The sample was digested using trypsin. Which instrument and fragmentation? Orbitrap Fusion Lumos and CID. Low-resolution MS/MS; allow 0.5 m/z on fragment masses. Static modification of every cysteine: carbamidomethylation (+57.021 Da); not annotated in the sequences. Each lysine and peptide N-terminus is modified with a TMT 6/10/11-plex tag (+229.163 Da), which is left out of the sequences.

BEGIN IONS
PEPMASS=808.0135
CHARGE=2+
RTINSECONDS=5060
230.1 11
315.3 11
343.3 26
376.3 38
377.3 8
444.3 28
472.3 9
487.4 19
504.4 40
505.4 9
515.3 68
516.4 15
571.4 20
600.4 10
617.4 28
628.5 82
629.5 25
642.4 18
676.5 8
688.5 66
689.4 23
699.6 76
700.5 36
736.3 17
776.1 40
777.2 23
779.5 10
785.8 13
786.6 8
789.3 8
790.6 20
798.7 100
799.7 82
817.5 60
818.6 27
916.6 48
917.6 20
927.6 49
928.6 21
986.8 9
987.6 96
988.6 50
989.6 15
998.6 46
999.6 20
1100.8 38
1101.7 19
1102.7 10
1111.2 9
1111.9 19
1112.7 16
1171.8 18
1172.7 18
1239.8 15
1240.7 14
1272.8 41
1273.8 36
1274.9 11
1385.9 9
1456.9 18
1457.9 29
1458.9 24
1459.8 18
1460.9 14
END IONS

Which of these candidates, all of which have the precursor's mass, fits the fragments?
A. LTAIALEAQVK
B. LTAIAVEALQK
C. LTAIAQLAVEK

Answer: B
b and y ions matched in the spectrum: 12 for A, 20 for B and 14 for C.

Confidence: very strong
Ion assignments: 315.3 a1; 343.3 b1; 376.3 y1; 377.3 y1 iso1; 444.3 b2; 487.4 a3 or y2-NH3; 504.4 y2; 505.4 y2 iso1; 515.3 b3; 516.4 b3 iso1; 600.4 a4 or y3-NH3; 617.4 y3; 628.5 b4; 629.5 b4 iso1; 688.5 y4; 689.4 y4 iso1; 699.6 b5; 700.5 b5 iso1; 817.5 y5; 818.6 y5 iso1; 916.6 y6; 917.6 y6 iso1; 927.6 b7; 928.6 b7 iso1; 987.6 y7; 988.6 y7 iso1; 998.6 b8; 999.6 b8 iso1; 1100.8 y8; 1101.7 y8 iso1; 1111.9 b9; 1112.7 b9 iso1; 1171.8 y9; 1239.8 b10; 1240.7 b10 iso1; 1272.8 y10; 1273.8 y10 iso1